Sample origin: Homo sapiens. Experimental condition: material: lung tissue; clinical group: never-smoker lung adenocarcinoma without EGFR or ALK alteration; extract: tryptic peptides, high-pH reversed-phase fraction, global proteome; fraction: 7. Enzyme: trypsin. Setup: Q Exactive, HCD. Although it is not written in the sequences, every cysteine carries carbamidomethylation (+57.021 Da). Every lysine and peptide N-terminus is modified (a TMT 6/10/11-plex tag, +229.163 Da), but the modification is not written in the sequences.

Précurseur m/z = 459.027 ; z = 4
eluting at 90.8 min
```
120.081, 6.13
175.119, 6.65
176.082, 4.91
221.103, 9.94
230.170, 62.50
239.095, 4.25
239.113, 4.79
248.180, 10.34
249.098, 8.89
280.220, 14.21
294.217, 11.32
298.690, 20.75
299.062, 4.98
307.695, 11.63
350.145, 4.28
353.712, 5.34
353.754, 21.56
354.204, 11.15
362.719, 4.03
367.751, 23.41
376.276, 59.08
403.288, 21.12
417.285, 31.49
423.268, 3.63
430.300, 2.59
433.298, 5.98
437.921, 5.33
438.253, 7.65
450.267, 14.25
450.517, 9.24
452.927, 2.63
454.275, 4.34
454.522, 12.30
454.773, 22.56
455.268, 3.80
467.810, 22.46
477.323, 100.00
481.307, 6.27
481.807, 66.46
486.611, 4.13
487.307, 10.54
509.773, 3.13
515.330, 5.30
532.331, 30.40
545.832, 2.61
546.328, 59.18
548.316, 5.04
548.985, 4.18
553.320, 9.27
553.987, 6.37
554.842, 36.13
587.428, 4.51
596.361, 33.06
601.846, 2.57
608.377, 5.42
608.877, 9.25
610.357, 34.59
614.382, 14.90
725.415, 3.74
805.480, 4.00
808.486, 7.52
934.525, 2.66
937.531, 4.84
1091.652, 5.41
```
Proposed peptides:
* KFVEEQHTK (prob. 99%)
Molecular formula: C75[13C]12H140N17[15N]3O22 | Calculated monoisotopic mass: 1832.0765 Da | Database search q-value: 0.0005 | Protein match: Synapse-associated protein 1 (SYAP1, Q96A49) | Position in protein: 110-118 | Precursor neutral mass: 1832.079 Da | Order taken from the database: none
Fragment annotation: 477.32 y2 | 481.81 b4^2 | 230.17 intact tag | 546.33 b5^2 | 376.28 y1 | 610.36 b6^2 | 417.29 b3^2 | 367.75 b2^2 | 454.77 precursor-17^4 | 298.69 y3-18^2 | 614.38 y3 | 454.52 precursor-18^4 | 307.70 y3^2 | 294.22 b1^2 | 221.10 int. HT-18 | 120.08 F immonium | 1091.65 b5 | 239.11 int. HT | 587.43 b1 | 486.61 b8^3 | 362.72 y4-18^2 | 725.42 y4-17 | 452.93 b7^3 | 601.85 b6-17^2